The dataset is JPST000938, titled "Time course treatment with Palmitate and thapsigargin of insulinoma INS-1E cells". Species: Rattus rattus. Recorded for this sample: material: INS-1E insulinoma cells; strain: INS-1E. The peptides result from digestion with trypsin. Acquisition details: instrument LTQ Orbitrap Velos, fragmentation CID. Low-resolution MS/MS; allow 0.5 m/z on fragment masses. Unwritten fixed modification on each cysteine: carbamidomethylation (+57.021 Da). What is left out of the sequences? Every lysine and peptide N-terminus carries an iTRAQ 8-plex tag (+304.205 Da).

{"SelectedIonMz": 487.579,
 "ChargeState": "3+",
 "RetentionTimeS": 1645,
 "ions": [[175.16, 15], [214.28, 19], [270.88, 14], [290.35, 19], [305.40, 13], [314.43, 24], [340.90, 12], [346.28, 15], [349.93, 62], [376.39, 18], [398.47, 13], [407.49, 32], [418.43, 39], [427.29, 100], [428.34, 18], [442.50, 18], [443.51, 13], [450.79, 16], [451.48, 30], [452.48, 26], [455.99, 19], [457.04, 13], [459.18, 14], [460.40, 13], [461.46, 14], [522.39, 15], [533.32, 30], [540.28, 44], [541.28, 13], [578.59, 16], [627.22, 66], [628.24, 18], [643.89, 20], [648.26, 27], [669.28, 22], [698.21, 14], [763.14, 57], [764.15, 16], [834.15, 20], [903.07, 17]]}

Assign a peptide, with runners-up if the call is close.
IDDDASIHDR
Confidence: 99%

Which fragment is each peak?
y3 427.29, y5 627.22, y6++ 349.93, b4 763.14, y4 540.28, b1 418.43, y7++ 407.49, b2 533.32, b3 648.26, y5++ 314.43, b9++ 643.89, y2 290.35, y3++ 214.28, y3 M+1 428.34, y5 M+1 628.24, b4 M+1 764.15, y9++ 522.39, y1 175.16, b6++ 461.46, y4++ 270.88, y6 698.21, y4 M+1 541.28

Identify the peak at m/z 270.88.
The peak at m/z 270.88 is the ion y4++, which here means the last 4 residues (IHDR), charge 2+.